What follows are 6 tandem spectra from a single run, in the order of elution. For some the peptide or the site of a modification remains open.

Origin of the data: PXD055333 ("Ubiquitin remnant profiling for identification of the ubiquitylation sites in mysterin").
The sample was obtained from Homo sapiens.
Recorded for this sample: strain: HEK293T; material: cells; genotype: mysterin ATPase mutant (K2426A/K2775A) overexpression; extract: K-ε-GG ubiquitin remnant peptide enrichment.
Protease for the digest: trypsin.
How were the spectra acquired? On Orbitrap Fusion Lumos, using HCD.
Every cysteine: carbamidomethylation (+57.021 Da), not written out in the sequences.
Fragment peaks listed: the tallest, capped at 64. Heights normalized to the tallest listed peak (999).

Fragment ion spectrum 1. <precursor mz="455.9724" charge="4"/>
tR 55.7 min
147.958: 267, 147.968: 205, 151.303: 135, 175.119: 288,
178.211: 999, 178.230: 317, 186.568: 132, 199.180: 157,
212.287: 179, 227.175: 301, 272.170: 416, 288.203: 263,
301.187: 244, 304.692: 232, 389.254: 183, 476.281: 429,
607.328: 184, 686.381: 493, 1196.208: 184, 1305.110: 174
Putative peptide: VWNAHK[GG]GFCMSTLR, 90%
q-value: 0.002
Fragment annotation:
476.281  y(4)
175.119  y(1)
288.203  y(2)
607.328  y(5)
389.254  y(3)

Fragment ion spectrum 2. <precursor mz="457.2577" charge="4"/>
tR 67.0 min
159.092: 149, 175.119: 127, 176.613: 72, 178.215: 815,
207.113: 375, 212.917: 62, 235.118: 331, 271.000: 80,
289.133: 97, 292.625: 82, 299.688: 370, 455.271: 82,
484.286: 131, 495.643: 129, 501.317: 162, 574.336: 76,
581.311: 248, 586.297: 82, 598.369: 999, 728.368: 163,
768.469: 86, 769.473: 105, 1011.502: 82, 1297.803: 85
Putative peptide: AYPHVFTK[GG]GIPNVLR, 90%
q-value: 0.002
Fragment annotation:
598.369  y(5)
207.113  a(2)
299.688  y(5) 2+
235.118  internal PH
501.317  y(4)
484.286  y(4)-NH3
175.119  y(1)
768.469  y(7)

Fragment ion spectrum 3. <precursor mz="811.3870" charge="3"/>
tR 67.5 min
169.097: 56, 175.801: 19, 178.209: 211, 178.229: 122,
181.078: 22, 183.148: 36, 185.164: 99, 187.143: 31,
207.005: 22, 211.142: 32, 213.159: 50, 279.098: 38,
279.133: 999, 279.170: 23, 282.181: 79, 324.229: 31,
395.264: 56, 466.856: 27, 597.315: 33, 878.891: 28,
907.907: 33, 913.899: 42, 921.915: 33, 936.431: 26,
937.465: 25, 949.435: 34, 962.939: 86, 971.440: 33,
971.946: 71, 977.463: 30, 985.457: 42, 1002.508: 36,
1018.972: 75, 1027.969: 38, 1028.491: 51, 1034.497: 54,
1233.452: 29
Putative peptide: YK[GG]NAAQMLTRDRDFENSMK, 30%; else YKNAAQMLTRDRDFENSMK[GG], 30%
Same sequence; the site is what is uncertain.
Fragment annotation, taking the likeliest candidate:
1034.497  b(8)
977.463  b(15) 2+

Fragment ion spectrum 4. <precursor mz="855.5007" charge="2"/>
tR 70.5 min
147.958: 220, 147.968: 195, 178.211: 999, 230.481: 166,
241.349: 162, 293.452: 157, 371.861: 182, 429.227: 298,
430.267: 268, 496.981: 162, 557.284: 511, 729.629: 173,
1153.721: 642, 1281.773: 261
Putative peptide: WK[GG]QPLTVIVTPVSK, 60%
Fragment annotation:
1153.721  y(11)
557.284  b(3)
429.227  b(2)
430.267  y(4)
1281.773  y(12)

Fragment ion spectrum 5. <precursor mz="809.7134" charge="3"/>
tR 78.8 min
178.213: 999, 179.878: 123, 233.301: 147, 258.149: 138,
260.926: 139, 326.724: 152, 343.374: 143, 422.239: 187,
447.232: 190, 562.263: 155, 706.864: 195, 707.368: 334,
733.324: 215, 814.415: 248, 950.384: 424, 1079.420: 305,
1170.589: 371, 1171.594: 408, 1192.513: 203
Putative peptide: ISTFK[GG]NWPFLEGCACTPER, 60%
Fragment annotation:
950.384  y(8)
1079.420  y(9)
733.324  y(6)
1192.513  y(10)

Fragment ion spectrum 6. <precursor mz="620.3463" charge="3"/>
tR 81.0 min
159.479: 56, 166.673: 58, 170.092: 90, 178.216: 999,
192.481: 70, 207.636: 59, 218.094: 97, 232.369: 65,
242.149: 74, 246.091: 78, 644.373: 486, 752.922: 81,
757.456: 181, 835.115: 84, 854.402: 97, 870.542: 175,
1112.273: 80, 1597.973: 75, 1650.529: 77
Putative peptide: NMLQFNLQILPK[GG]SAK, 80%; else NMLQFNLQILPKSAK[GG], 10%
Same sequence; the site is what is uncertain.
Fragment annotation, taking the likeliest candidate:
644.373  y(5)
757.456  y(6)
870.542  y(7)
218.094  a(2)
246.091  b(2)